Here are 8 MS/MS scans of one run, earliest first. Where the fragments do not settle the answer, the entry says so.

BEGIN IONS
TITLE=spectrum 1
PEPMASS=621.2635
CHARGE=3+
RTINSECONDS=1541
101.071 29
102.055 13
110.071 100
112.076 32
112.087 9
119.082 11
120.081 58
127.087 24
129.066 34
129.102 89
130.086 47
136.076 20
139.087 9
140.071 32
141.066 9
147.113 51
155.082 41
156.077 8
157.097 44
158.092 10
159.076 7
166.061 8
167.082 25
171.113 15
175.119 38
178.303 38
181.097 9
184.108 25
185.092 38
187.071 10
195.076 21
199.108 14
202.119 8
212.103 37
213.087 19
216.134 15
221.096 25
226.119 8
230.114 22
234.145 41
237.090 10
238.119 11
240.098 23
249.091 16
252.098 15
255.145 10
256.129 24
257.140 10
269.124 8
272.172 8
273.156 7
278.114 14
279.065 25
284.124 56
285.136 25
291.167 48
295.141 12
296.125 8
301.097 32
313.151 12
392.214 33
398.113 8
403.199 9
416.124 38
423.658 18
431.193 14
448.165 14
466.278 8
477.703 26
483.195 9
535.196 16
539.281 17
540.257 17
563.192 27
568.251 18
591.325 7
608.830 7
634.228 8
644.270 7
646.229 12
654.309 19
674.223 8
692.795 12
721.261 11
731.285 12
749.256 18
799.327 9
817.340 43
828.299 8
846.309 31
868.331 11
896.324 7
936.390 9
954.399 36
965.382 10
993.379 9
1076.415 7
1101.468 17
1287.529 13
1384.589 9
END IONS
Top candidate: M[Oxidation]TQTPGEFHM[Dioxidation]DFTGSK
P(correct): 0.90
Interpreted peaks:
147.113 y1
234.145 y2
291.167 y3
392.214 y4
539.281 y5
654.309 y6
817.340 y7
954.399 y8
477.703 y8++
1101.468 y9
1287.529 y11
644.270 y11++
1384.589 y12
692.795 y12++
249.091 b2
129.102 y1-H2O
130.086 y1-NH3
216.134 y2-H2O
273.156 y3-H2O
799.327 y7-H2O
936.390 y8-H2O
185.092 b2-CH4SO
313.151 b3-CH4SO
221.096 a2
238.119 TPG-H2O internal
256.129 TPG internal
284.124 PGE internal
416.124 HM[Dioxidation]D internal
431.193 PGEF internal
448.165 FHM[Dioxidation] internal
563.192 FHM[Dioxidation]D internal
568.251 PGEFH internal
731.285 PGEFHM[Dioxidation] internal
101.071 imm. Q
102.055 imm. E
110.071 imm. H
120.081 imm. F

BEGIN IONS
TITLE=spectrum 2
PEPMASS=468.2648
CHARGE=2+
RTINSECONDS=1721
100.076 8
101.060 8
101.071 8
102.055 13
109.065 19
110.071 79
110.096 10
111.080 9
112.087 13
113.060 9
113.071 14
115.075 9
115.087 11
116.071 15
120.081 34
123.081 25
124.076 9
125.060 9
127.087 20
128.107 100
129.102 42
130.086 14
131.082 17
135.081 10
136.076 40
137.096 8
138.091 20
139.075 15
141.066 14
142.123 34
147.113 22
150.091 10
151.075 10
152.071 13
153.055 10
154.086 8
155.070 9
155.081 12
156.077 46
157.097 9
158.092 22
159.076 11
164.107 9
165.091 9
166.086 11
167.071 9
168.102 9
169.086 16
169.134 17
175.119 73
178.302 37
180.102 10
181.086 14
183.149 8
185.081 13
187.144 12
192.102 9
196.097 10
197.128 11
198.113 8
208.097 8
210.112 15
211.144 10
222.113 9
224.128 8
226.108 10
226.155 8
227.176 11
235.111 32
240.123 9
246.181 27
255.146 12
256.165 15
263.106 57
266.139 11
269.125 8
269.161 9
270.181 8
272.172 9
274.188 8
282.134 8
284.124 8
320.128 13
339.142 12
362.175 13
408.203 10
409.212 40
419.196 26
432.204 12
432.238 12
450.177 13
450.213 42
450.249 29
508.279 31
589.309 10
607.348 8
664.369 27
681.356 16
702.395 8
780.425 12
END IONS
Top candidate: GTLGVVM[Dioxidation]VK
P(correct): 0.40
Not ruled out: something unlisted (prob. 0.60)
Interpreted peaks:
147.113 y1
246.181 y2
409.212 y3
508.279 y4
607.348 y5
664.369 y6
159.076 b2
129.102 y1-H2O
130.086 y1-NH3
141.066 b2-H2O
131.082 a2

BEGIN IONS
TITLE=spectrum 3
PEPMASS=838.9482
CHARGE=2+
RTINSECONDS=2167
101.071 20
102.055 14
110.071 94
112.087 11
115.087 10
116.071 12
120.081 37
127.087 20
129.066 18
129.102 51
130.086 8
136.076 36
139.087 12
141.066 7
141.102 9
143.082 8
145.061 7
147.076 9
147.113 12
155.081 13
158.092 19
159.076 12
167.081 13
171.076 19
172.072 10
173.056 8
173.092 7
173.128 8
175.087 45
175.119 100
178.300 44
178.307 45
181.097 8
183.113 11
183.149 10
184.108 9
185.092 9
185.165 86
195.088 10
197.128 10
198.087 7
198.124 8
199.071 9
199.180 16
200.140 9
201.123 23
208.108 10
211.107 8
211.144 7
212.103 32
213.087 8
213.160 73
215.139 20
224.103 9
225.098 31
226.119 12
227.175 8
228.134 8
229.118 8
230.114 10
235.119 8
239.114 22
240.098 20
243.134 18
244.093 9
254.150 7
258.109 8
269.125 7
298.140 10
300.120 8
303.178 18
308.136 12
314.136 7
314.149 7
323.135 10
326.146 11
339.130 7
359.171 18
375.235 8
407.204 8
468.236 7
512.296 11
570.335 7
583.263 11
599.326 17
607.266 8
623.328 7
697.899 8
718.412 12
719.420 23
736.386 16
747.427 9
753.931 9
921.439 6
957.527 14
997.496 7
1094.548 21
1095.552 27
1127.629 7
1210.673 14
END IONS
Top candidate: VLLEQPNFHSHTVR
P(correct): 0.99
Interpreted peaks:
175.119 y1
375.235 y3
512.296 y4
599.326 y5
736.386 y6
997.496 y8
1094.548 y9
213.160 b2
158.092 y1-NH3
185.165 a2
308.136 SHT-H2O internal
326.146 SHT internal
359.171 PNF internal
583.263 PNFHS internal
101.071 imm. Q
102.055 imm. E
110.071 imm. H
112.087 imm. R-NH3
120.081 imm. F
1095.552 y9 isotope

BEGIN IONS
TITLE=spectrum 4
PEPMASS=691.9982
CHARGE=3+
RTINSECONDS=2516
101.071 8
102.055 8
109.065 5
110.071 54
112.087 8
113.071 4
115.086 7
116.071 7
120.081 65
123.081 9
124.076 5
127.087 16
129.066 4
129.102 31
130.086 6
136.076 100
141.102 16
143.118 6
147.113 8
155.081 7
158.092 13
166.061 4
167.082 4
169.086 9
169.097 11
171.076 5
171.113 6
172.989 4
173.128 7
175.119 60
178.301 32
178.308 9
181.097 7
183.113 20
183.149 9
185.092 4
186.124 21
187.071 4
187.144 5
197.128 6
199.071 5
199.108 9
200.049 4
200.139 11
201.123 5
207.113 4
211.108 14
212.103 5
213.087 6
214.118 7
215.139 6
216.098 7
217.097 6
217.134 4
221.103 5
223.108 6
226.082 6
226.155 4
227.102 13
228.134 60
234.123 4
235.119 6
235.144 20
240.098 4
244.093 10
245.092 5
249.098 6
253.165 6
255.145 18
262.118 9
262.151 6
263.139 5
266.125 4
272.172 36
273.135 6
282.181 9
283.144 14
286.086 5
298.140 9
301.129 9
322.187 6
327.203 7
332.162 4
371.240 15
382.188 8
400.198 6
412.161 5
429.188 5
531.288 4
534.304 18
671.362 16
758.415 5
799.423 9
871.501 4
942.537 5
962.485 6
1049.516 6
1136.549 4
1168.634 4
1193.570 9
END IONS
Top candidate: INVYFNEGSSYQHYVPR picked at isotope +1
P(correct): 0.95
Not ruled out: INVYFN[Deamidated]EGSSYQHYVPR (prob. 0.05)
A deamidated peptide is hard to tell from a heavier isotope of the unmodified one.
Interpreted peaks (first sequence):
175.119 y1
272.172 y2
371.240 y3
186.124 y3++
534.304 y4
671.362 y5
799.423 y6
962.485 y7
1049.516 y8
1136.549 y9
1193.570 y10
228.134 b2
327.203 b3
158.092 y1-NH3
255.145 y2-NH3
211.108 b2-NH3
200.139 a2
187.071 EG internal
197.128 VP internal
214.118 NV internal
216.098 NE-CO internal
226.082 NE-H2O internal
234.123 FN-CO internal
235.144 VY-CO internal
244.093 NE internal
262.118 FN internal
263.139 VY internal
266.125 QH internal
273.135 HY-CO internal
301.129 HY internal
400.198 HYV internal
429.188 YQH internal
101.071 imm. Q
102.055 imm. E
110.071 imm. H
112.087 imm. R-NH3
120.081 imm. F
136.076 imm. Y

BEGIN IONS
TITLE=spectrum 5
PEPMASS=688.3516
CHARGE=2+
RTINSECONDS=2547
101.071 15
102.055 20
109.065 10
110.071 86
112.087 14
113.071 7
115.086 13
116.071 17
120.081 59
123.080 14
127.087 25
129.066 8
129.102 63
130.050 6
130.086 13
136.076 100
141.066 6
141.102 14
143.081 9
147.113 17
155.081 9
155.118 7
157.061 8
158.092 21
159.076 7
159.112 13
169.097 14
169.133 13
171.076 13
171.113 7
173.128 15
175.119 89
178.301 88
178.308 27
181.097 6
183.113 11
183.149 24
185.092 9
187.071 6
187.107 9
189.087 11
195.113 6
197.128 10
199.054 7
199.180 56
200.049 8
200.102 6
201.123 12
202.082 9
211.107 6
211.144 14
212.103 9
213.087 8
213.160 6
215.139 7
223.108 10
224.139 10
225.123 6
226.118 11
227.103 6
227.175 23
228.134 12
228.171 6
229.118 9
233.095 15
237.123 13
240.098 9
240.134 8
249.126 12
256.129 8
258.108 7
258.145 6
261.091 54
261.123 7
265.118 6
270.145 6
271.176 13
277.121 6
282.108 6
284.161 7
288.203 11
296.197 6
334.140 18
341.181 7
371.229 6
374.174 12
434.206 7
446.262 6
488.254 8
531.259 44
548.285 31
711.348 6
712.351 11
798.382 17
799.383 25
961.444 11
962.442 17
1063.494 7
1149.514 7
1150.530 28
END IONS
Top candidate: ILSTYSYP[Oxidation]M[Oxidation]LR
P(correct): 0.90
Interpreted peaks:
175.119 y1
288.203 y2
548.285 y4
711.348 y5
798.382 y6
961.444 y7
1149.514 y9
227.175 b2
158.092 y1-NH3
271.176 y2-NH3
531.259 y4-NH3
296.197 b3-H2O
199.180 a2
374.174 P[Oxidation]M[Oxidation]L internal
112.087 imm. R-NH3
136.076 imm. Y

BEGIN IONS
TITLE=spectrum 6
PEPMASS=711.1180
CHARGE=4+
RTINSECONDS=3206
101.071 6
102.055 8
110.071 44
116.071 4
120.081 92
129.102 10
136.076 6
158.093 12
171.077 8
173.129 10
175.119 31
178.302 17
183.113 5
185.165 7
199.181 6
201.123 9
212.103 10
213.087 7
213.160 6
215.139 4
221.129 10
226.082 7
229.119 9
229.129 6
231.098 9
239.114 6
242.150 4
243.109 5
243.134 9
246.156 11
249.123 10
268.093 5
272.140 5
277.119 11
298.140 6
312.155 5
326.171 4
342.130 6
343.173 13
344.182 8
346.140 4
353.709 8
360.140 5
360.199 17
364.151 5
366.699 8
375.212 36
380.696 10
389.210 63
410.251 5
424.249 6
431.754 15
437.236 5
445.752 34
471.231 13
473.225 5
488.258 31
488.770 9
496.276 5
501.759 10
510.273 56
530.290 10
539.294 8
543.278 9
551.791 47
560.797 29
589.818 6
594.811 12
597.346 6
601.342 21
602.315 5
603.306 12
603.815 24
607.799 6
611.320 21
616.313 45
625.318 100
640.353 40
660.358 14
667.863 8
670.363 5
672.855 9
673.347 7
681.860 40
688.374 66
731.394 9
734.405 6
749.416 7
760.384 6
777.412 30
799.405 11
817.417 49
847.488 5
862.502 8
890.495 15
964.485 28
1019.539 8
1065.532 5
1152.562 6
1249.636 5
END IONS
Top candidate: K[Carbamyl]RTPNHLETELVLDSTFESLQNAR
P(correct): 0.80
Not ruled out: [Carbamyl]-KRTPNHLETELVLDSTFESLQNAR (prob. 0.10)
These differ only in where the modification sits.
Interpreted peaks (first sequence):
175.119 y1
246.156 y2
360.199 y3
488.258 y4
601.342 y5
688.374 y6
817.417 y7
964.485 y8
1065.532 y9
1152.562 y10
640.353 b5
777.412 b6
389.210 b6++
890.495 b7
445.752 b7++
1019.539 b8
510.273 b8++
560.797 b9++
1249.636 b10
625.318 b10++
681.860 b11++
731.394 b12++
158.093 y1-NH3
229.129 y2-NH3
343.173 y3-NH3
471.231 y4-NH3
670.363 y6-H2O
799.405 y7-H2O
760.384 b6-NH3
380.696 b6-NH3++
437.236 b7-NH3++
501.759 b8-NH3++
551.791 b9-H2O++
616.313 b10-H2O++
672.855 b11-H2O++
673.347 b11-NH3++
749.416 a6
862.502 a7
173.129 SL-CO internal
183.113 SL-H2O internal
185.165 LV-CO internal
201.123 SL internal
212.103 PN internal
213.087 ET-H2O internal
213.160 LV internal
215.139 LE-CO internal
221.129 TF-CO internal
229.119 LD internal
231.098 ET internal
242.150 LQ internal
243.109 QN internal
243.134 LE internal
249.123 TF internal
277.119 FE internal
326.171 LET-H2O internal
342.130 ETE-H2O internal
344.182 LET internal
346.140 FES-H2O internal
360.140 ETE internal
364.151 FES internal
473.225 LETE internal
101.071 imm. Q
102.055 imm. E
110.071 imm. H
120.081 imm. F

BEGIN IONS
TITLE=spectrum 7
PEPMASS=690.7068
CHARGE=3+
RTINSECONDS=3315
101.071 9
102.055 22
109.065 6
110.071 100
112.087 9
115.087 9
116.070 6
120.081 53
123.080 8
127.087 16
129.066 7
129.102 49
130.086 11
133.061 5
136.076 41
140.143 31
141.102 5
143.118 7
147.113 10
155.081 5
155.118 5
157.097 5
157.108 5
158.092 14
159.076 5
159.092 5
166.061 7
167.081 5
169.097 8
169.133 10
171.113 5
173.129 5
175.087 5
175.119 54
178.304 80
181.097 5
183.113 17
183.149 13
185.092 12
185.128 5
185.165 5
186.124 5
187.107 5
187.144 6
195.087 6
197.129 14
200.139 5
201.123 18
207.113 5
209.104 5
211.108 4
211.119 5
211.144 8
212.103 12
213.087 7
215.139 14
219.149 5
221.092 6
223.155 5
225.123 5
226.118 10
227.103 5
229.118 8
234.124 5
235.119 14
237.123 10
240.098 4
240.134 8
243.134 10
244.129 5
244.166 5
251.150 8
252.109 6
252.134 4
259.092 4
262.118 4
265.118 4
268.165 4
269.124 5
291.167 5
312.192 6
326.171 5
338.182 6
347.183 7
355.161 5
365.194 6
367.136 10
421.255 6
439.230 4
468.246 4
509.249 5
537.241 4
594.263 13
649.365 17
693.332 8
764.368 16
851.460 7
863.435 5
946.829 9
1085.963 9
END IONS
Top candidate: NLHNDVAVLELTTPITYR picked at isotope +1
P(correct): 0.99
Interpreted peaks:
175.119 y1
338.182 y2
439.230 y3
649.365 y5
851.460 y7
365.194 b3
594.263 b5
693.332 b6
764.368 b7
863.435 b8
157.108 y1-H2O
158.092 y1-NH3
211.108 b2-NH3
347.183 b3-H2O
200.139 a2
312.192 TPI internal
367.136 HND internal
102.055 imm. E
110.071 imm. H
112.087 imm. R-NH3
136.076 imm. Y

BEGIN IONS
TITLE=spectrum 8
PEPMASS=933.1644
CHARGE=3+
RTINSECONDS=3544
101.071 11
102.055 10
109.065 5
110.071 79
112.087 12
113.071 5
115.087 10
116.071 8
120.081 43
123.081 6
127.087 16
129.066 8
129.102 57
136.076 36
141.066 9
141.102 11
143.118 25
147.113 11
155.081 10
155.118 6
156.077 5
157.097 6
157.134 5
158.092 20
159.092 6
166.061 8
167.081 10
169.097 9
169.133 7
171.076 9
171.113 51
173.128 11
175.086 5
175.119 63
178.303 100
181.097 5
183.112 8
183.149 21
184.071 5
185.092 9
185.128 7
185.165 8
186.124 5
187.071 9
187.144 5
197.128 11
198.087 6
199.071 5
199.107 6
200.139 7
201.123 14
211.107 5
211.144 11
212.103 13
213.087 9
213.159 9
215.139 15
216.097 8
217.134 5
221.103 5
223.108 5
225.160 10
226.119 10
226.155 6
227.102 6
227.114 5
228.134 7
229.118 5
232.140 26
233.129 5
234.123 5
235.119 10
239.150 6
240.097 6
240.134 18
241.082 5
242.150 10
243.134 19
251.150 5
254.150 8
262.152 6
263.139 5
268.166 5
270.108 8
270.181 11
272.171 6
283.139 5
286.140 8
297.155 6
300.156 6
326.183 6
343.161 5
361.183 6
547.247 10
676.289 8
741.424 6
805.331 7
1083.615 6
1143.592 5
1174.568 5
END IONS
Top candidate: VAVLEGVVSRLEGALELQKEEGEEGR picked at isotope +1
P(correct): 0.85
Not ruled out: something unlisted (prob. 0.15)
Interpreted peaks:
175.119 y1
232.140 y2
361.183 y3
181.097 y3++
547.247 y5
676.289 y6
805.331 y7
1174.568 y10
171.113 b2
270.181 b3
158.092 y1-NH3
143.118 a2
101.071 imm. Q
102.055 imm. E
112.087 imm. R-NH3

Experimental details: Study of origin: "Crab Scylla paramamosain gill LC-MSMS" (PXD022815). Taxon: Scylla paramamosain. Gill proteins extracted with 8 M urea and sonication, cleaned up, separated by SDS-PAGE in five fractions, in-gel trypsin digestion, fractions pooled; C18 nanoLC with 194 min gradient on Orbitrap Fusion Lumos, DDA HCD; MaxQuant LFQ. Proteins were cut into peptides with trypsin. Instrument used: Orbitrap Fusion Lumos. Fragmentation used: HCD.